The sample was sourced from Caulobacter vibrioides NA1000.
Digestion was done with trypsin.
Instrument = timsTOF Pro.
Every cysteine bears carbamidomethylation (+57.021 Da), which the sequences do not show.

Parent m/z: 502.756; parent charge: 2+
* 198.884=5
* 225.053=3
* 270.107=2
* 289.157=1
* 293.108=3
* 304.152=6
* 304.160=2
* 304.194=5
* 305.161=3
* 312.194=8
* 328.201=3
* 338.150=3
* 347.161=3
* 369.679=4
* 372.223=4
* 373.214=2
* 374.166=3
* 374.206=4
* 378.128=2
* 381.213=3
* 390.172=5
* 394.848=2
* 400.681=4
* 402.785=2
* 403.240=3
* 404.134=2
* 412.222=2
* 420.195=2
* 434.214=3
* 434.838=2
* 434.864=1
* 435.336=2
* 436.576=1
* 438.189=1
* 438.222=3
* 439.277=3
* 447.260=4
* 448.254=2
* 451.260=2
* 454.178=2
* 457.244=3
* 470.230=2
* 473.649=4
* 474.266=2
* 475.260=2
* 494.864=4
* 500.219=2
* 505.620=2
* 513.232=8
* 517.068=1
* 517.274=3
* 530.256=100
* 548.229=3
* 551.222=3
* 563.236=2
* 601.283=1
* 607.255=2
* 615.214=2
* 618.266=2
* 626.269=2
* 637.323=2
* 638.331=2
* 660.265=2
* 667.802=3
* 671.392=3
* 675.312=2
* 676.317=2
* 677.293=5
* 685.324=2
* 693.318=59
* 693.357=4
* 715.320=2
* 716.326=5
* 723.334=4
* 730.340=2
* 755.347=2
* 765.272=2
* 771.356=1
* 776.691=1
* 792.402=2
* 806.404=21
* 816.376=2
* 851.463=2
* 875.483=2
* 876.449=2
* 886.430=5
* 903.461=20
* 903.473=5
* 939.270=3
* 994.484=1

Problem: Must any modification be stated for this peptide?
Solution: No, nothing to report.

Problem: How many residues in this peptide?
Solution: 8 residues in total.

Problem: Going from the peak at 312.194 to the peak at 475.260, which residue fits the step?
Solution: The residue matching the gap of 163.066 is tyrosine (Y), residue mass 163.063.

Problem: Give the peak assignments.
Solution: 304.160 [y2+ +ER], 530.256 [y4+ +PE], 693.318 [y5+ +Y], 347.161 [y5++], 806.404 [y6+ +L], 903.461 [y7+ +P], 312.194 [b3+ +TPL], 475.260 [b4+ +Y], 513.232 [y4-NH3+], 675.312 [y5-H2O+], 886.430 [y7-NH3+], 457.244 [b4-H2O+], 447.260 [a4+], 374.206 [int. PLY]

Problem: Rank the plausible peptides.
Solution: TPLYPEER [0.98]